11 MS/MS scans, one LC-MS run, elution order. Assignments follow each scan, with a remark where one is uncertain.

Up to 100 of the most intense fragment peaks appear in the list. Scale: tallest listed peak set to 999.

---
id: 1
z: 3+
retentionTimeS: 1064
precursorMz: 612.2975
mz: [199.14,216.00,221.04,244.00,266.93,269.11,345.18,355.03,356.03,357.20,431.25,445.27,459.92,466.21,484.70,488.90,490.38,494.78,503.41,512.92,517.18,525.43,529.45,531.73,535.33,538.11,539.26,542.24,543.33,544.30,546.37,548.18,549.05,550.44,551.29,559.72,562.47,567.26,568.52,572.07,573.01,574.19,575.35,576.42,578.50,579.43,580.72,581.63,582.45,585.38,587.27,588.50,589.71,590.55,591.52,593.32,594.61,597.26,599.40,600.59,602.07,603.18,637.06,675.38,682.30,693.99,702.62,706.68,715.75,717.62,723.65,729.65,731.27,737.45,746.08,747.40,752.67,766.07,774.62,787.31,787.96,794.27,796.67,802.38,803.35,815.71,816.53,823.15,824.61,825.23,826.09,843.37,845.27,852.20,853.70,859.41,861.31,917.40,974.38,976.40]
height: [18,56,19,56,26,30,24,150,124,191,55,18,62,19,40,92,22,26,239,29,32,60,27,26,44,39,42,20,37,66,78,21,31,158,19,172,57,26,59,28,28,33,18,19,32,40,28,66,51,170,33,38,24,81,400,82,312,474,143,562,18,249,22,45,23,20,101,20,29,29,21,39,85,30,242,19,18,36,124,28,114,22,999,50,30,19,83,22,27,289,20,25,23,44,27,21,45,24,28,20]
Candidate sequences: unidentified

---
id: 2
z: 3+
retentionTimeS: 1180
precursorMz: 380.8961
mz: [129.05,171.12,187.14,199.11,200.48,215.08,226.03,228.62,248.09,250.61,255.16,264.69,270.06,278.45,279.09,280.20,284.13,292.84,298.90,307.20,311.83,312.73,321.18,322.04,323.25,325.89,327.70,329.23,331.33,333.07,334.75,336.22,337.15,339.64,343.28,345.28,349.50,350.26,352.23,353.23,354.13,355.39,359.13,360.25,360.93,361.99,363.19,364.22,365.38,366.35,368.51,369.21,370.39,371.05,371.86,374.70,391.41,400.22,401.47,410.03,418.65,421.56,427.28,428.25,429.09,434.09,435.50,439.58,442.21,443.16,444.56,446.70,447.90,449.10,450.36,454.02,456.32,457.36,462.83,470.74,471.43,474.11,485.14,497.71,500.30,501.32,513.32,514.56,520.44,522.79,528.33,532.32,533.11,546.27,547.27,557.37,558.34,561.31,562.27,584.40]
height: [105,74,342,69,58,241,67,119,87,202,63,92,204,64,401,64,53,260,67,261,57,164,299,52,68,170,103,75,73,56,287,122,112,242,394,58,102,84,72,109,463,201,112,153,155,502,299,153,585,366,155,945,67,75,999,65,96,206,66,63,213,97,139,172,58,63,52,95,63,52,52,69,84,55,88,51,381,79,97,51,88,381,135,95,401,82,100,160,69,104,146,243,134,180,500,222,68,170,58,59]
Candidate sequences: none found

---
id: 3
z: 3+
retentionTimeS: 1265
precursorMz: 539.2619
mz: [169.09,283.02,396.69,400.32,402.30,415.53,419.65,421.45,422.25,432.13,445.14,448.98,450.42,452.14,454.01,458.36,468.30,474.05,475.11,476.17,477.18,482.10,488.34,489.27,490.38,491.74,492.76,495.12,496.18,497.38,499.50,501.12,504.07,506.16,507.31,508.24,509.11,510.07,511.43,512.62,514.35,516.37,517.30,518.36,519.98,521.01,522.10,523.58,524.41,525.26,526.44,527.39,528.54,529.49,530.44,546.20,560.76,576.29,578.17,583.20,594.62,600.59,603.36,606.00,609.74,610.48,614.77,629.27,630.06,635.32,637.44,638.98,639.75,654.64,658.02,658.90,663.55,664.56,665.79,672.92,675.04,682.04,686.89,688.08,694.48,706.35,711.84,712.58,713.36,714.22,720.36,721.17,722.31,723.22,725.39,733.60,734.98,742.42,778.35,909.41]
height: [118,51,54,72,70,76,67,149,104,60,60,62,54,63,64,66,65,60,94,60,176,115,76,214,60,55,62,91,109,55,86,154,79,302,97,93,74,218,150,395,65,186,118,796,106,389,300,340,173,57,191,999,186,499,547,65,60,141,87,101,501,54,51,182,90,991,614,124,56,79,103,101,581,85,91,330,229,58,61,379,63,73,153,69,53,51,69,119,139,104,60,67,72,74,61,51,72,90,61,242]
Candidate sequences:
- N(+0.98)GVSHKVDDSSGSIGR, fairly high, 95%
Mods: deamidation on N1 | Precursor mass error: +2.5 ppm
Fragment annotation: y4 432.13; b9++ 477.18; y14+++ 482.10; y5 489.27; y5 M+1 490.38; b5 496.18; y15+++ 501.12; b10++ 521.01; y11++ 560.76; y6 576.29; y12++ 629.27; y13++ 672.92; y8 778.35

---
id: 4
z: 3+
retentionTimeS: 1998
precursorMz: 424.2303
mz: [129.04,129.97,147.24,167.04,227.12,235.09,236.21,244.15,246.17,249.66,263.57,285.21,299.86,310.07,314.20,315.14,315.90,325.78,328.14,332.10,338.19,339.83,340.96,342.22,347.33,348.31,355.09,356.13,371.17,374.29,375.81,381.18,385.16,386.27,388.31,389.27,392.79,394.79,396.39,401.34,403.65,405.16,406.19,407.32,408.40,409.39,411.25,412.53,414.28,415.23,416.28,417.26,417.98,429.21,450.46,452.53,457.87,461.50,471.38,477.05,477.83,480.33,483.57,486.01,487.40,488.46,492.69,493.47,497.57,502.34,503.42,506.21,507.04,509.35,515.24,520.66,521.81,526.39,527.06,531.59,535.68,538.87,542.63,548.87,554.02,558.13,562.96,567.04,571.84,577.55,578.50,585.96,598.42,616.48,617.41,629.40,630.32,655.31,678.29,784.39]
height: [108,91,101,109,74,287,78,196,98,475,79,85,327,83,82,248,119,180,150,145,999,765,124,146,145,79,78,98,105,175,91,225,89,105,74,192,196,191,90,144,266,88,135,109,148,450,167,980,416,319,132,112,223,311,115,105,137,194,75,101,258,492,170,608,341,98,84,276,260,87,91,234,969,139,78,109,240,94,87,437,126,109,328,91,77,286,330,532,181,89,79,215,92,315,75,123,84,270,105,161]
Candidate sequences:
- H(+57.02)FSPEELKVK, low, 40%
- (+57.02)-HFSPEELKVK, very low, 35%
Fragment annotation under the best match: y1 147.24; y2 246.17; b4++ 263.57; a2 314.20; b5++ 328.14; b2 342.22; y3 374.29; b6++ 392.79; b3-H2O 411.25; b3 429.21; y4 487.40; y4 M+1 488.46; b4 526.39; y9++ 538.87; b9-H2O++ 554.02; b9++ 562.96; y5 616.48; y5 M+1 617.41; b5 655.31; b6 784.39

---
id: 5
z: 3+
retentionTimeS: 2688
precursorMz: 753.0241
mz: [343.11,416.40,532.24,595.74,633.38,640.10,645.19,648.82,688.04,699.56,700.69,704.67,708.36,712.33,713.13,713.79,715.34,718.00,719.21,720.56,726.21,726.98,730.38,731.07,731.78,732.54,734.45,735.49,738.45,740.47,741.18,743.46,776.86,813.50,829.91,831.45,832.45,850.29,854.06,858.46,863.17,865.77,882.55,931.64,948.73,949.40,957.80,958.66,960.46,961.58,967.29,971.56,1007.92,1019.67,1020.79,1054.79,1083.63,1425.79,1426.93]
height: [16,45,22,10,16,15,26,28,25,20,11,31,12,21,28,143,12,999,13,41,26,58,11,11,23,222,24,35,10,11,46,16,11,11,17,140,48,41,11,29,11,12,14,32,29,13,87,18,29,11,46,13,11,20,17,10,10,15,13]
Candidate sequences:
- DKVPSAGGGIGDGGQEPTTGNWR as its M+1 isotope, low, 40%
- DKVPSAGGGIGDGGQ(+0.98)EPTTGNWR, low, 40%
Fragment annotation under the best match: y7++ 416.40; y4 532.24; b15++ 648.82; y13++ 688.04; b8 712.33; b16++ 713.79; y6 734.45; y14-H2O++ 735.49; y7 831.45; y7 M+1 832.45; y20++ 957.80; y8 960.46; y8 M+1 961.58

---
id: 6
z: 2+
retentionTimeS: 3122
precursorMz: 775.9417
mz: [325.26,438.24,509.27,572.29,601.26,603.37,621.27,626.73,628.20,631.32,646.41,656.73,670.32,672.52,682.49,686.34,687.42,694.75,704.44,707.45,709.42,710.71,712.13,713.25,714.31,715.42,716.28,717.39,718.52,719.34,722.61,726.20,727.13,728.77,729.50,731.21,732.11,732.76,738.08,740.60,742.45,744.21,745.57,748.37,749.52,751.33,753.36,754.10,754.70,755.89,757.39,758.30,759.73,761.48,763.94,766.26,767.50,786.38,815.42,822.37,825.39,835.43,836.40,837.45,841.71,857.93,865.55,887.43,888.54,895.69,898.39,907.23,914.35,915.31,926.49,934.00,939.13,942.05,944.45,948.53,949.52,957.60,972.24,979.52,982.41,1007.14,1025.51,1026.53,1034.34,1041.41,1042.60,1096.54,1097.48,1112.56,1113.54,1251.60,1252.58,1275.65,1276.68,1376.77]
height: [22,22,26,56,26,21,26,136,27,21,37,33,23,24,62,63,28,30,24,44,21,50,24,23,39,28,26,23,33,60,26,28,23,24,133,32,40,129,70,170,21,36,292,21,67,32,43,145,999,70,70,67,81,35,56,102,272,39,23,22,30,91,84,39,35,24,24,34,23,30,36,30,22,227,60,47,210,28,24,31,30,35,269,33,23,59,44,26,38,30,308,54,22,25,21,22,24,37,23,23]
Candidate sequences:
- (+43.01)-APIIAVTRNPQTAR, very low, 30%
Fragment annotation: b3 325.26; b4 438.24; b5 509.27; y5 572.29; y6 686.34; y6 M+1 687.42; b7 709.42; y7-NH3 825.39; b8 865.55; y8-NH3 926.49; b9 979.52; y9-NH3 1025.51; y9-NH3 M+1 1026.53; y9 1042.60; y10-NH3 1096.54; y10-NH3 M+1 1097.48; b13 1376.77

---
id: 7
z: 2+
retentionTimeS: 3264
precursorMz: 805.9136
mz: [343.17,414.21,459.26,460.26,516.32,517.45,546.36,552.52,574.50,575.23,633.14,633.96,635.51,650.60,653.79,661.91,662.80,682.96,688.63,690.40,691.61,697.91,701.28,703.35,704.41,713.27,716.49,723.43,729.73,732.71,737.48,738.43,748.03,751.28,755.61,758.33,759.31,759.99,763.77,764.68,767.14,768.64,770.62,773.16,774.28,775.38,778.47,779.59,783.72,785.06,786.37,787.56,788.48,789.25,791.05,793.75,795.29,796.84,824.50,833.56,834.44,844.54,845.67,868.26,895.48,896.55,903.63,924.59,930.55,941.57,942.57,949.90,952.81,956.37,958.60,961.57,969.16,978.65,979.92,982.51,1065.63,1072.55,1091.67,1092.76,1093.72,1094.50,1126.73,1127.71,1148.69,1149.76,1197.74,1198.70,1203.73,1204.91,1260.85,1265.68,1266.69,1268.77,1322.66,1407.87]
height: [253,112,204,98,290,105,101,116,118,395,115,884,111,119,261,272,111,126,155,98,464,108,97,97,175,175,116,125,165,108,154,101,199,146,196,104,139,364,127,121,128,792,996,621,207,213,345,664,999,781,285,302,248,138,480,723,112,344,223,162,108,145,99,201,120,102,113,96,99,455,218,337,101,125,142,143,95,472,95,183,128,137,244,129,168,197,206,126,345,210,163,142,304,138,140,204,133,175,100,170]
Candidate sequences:
- NDIAAK(+57.02)YKELGFQG, fairly high, 90%
Mods: carbamidomethylation on K6 | Precursor mass error: +1.6 ppm
Fragment annotation: b3 343.17; b4 414.21; y12++ 691.61; b13++ 768.64; y7 778.47; parent-H2O++ 796.84; b7 833.56; b7 M+1 834.44; y8 941.57; y8 M+1 942.57; b8 961.57; b9-H2O 1072.55; y9 1126.73; y9 M+1 1127.71; y10 1197.74; y10 M+1 1198.70; b10 1203.73; b10 M+1 1204.91; b11 1260.85; y11 1268.77; b12 1407.87

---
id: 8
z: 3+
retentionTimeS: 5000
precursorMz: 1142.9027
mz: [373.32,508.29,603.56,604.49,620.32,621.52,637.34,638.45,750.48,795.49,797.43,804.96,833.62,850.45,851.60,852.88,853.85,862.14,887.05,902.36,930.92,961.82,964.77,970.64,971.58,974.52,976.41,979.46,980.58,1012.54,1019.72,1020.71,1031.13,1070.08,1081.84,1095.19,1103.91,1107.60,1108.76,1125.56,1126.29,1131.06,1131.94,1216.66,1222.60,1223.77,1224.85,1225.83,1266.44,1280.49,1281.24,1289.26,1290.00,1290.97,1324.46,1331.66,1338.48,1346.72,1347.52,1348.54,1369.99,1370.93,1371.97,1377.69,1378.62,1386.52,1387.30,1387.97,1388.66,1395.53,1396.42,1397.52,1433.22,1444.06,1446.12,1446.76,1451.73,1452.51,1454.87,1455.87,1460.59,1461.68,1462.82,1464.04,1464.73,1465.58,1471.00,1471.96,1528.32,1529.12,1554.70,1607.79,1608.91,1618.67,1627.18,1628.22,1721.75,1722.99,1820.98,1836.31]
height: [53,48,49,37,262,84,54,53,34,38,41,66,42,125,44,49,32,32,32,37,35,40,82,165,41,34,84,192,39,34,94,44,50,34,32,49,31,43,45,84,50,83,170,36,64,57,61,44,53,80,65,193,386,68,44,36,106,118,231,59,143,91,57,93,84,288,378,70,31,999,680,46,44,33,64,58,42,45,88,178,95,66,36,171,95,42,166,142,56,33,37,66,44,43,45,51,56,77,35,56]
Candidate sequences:
- C(+57.02)VIKHPN(+0.98)GTQETILLNHTFNETQIEWFR, high, 98%
Mods: carbamidomethylation on C1 and deamidation on N7 | Precursor mass error: +1.1 ppm
Fragment annotation: b3 373.32; y3 508.29; y4-NH3 or b5-H2O 620.32; y4 637.34; y5 750.48; b7-NH3 833.62; b7 850.45; b7 M+1 851.60; y24+++ 976.41; y7 or b17++ 979.46; y16++ 1031.13; y17++ 1081.84; y8 1108.76; y9 1222.60; y9 M+1 1223.77; b21++ 1224.85; y21-H2O++ 1280.49; y21++ 1289.26; y22++ 1346.72; y10 1369.99; y10 M+1 1370.93; y23++ 1395.53; y24-H2O++ 1454.87; b25++ 1460.59; y24++ 1464.04; y11 1471.00; y11 M+1 1471.96; y12 1607.79; y12 M+1 1608.91

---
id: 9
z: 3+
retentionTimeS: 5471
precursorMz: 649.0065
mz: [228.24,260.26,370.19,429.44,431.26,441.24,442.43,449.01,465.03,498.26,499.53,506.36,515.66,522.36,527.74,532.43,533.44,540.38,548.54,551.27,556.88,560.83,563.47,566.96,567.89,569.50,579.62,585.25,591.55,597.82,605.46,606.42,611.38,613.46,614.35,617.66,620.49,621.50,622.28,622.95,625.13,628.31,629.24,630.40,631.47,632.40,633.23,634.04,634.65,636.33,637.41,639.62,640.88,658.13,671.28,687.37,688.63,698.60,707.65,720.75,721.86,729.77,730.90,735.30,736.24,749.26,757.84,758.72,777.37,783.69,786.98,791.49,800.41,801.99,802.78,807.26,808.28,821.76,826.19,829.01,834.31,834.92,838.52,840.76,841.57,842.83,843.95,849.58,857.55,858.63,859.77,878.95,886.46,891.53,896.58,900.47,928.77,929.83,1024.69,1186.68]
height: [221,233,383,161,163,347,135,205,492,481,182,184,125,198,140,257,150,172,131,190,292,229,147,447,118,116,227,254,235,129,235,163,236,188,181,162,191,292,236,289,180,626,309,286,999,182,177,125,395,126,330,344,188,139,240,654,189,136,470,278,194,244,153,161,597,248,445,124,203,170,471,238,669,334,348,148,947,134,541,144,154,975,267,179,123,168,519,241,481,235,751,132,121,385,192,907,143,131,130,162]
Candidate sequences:
- NLDYVATSIHEAVTK(+43.01)IQ, fairly high, 90%
Mods: carbamylation on K15 | Precursor mass error: +1.2 ppm
Fragment annotation: b2 228.24; y2 260.26; y3 431.26; b4 506.36; y4 or y9-H2O++ 532.43; b11-H2O++ or y5-H2O 613.46; y5 631.47; y5 M+1 632.40; b13++ 707.65; b14++ 757.84; b7 777.37; y14++ 801.99; y15++ 859.77; b16++ 900.47

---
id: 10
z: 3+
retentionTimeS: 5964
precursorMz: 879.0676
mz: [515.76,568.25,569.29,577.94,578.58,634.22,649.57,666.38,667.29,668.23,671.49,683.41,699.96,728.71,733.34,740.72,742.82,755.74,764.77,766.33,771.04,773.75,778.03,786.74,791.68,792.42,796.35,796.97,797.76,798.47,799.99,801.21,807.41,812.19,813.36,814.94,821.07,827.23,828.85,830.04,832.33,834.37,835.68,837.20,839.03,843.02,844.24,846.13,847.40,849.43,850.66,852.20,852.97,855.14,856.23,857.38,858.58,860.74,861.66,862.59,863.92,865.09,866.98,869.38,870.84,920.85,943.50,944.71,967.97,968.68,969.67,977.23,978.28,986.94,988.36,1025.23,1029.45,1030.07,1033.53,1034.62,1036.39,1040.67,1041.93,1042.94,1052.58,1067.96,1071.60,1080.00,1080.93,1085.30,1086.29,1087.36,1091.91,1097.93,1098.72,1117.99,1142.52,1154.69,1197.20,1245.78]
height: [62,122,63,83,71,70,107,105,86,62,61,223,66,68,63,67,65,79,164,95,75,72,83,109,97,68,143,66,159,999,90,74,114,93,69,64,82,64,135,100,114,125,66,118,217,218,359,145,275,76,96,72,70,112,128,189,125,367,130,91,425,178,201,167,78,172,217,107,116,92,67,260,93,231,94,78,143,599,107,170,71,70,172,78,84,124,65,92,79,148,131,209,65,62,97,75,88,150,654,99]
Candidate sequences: no confident match

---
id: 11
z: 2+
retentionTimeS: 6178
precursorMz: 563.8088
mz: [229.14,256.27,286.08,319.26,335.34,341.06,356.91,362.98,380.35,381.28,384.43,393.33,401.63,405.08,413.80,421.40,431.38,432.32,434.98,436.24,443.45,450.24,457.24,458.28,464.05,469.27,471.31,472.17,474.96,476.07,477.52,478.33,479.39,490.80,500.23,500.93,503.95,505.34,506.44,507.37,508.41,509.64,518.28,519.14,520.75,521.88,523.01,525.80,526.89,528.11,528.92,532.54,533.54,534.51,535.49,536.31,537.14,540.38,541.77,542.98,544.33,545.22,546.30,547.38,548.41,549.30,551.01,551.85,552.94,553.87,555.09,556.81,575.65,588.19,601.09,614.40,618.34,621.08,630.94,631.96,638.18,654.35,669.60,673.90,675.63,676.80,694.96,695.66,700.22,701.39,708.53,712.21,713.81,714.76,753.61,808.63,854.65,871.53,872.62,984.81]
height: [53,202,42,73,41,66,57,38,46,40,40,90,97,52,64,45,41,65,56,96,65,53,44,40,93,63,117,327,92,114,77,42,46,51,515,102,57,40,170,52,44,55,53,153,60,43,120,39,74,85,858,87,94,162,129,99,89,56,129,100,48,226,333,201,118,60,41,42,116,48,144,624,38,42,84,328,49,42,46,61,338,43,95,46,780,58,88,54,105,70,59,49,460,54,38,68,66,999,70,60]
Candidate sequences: unassigned

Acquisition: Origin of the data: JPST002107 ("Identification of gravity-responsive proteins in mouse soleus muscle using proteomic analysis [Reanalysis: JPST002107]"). Biological source: Mus musculus. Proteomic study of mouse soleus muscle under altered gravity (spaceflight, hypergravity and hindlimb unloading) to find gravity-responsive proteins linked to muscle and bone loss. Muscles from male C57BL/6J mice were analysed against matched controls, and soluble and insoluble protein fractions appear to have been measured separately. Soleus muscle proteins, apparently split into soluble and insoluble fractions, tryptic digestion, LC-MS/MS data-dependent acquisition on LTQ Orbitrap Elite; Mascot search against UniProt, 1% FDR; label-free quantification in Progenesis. Protease used: trypsin. The fragmentation method was CID, and the measurements were made on LTQ Orbitrap Elite. MS2 resolution: low (0.5 m/z tolerance).